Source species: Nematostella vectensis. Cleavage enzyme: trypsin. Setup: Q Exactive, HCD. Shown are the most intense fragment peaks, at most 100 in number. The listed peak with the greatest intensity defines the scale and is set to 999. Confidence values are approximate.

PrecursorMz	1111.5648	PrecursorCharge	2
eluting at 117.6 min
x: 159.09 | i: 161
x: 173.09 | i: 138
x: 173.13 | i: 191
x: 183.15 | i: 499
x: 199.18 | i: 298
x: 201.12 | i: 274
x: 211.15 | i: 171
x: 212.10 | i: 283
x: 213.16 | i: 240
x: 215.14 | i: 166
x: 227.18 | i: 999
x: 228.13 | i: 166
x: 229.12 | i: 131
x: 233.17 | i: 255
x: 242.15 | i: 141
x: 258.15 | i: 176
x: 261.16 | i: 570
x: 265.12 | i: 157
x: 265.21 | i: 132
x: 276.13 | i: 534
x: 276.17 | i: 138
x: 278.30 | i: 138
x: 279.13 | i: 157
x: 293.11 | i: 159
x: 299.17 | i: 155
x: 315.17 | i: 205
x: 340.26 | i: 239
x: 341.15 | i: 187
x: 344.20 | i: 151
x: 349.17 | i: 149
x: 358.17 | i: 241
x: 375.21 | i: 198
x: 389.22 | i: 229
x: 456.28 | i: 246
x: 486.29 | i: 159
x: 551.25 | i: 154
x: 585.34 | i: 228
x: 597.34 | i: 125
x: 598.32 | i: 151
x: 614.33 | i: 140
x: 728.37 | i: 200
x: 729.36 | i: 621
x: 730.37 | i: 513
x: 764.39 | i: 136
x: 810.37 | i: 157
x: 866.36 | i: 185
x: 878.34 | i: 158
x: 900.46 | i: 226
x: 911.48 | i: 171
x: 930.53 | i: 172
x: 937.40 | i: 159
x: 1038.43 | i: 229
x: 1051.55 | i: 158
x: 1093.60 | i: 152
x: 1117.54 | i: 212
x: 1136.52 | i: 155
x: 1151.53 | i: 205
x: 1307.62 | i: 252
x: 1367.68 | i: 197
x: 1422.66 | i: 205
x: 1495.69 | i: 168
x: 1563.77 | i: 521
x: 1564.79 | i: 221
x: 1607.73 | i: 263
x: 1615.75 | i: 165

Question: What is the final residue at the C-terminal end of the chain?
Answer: Lysine, written K.

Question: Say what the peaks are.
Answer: y3 +DSK = 349.17, y5 +AM = 551.25, y8 +EGE = 866.36, y9 +A = 937.40, y10 +T = 1038.43, y11 +L = 1151.53, y13 +GV = 1307.62, y14 +D = 1422.66, y16 +GQ = 1607.73, b2 +LL = 227.18, b3 +I = 340.26, a2 = 199.18, int. IFQ = 389.22

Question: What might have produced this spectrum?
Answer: LLIFQGQDGVLTAEGEAMDSK
Posterior probability: 0.99